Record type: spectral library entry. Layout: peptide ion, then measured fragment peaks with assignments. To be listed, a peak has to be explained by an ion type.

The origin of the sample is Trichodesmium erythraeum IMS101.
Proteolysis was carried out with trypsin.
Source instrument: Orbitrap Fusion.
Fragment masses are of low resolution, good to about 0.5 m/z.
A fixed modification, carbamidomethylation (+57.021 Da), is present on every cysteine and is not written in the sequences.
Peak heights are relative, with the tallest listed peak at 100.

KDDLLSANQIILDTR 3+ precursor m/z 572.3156
617.32/100.0 = y5
276.15/92.3 = y2
504.22/43.0 = y4
618.32/37.9 = y5 isotope
730.45/31.7 = y6
585.31/26.1 = b5
743.31/23.2 = b7
731.39/17.7 = y6 isotope
968.41/16.7 = b9-NH3
985.47/16.3 = b9
391.19/15.1 = y3
969.51/12.4 = b9-NH3 isotope
858.39/11.2 = y7
841.46/10.0 = y7-NH3
175.13/9.4 = y1
672.31/9.4 = b6
227.14/9.4 = b2-NH3
472.17/9.3 = b4
725.35/9.3 = b7-H2O
857.34/8.9 = b8
600.28/8.9 = y5-NH3
244.10/8.9 = b2
505.20/8.1 = y4 isotope
567.26/7.7 = b5-H2O
226.06/7.5 = b2-H2O
493.25/7.3 = b9²⁺
586.33/6.7 = b5 isotope
744.31/6.5 = b7 isotope
158.02/6.1 = y1-NH3
259.14/6.0 = y2-NH3
Probability correct: 99%